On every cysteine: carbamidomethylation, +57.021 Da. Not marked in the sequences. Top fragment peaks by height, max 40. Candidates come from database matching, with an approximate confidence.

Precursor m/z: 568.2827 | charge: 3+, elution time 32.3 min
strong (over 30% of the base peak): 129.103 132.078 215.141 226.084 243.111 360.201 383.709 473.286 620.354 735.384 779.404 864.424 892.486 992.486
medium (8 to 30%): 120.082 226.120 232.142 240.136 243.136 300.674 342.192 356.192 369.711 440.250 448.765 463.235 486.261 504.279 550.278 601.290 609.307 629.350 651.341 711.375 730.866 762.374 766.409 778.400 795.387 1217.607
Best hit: LEKDPQQEDFLQGR (confidence 99%)
PTMs: none; Chemical formula: C73H115N21O26; Precursor mass error: -3.5 ppm; Explained intensity: 51%; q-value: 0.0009; Protein: Protein purity of essence (LOC113494523, A0A7E5VK81); Order taken from the database: K3-D4, P5-Q6, G13-R14
Ions assigned:
mz,ion
120.082,imm. F
215.141,a2
226.120,internal PQ
232.142,y2
243.136,b2
342.192,y3-H2O
356.192,b6 2+
360.201,y3
473.286,y4
486.261,b4
609.307,y10 2+
620.354,y5
711.375,b6
730.866,y12 2+
735.384,y6
795.387,y13 2+
864.424,y7
992.486,y8
1217.607,y10

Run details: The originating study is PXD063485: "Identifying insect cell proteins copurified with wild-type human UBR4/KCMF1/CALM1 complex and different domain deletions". The analysed material came from Trichoplusia ni. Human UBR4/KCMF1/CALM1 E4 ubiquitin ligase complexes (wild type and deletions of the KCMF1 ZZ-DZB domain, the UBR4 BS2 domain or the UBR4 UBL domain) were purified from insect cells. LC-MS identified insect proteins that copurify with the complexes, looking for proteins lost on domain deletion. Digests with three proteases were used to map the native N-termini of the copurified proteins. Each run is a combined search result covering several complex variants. Sample details: strain: High Five cells; material: purified recombinant human UBR4/KCMF1/CALM1 complex with copurified insect proteins; extract: HisTrap affinity and size-exclusion purification. The proteins underwent trypsin digestion. Precursors were fragmented using HCD; instrument: Orbitrap Exploris 480.